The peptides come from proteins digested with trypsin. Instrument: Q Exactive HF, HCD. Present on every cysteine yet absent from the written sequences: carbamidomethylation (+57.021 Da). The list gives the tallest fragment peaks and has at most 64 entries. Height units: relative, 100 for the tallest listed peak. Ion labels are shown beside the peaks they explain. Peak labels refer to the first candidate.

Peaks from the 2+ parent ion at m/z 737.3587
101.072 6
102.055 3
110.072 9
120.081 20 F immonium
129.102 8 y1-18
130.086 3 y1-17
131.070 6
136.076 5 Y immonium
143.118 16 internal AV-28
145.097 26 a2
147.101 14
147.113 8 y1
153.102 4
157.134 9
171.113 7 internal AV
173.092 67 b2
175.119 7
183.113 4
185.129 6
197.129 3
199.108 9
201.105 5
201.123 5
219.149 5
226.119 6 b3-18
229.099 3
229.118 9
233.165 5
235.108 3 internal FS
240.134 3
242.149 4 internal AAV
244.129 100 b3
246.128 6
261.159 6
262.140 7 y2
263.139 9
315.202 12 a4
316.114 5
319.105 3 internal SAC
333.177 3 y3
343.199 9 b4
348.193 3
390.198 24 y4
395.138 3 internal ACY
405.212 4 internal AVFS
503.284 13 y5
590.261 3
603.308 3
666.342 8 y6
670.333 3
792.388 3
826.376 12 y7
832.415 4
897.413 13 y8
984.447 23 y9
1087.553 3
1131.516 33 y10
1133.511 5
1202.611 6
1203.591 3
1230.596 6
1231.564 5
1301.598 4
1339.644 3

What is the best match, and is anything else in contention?
TAAVFSACYLGADK - almost certain, 99%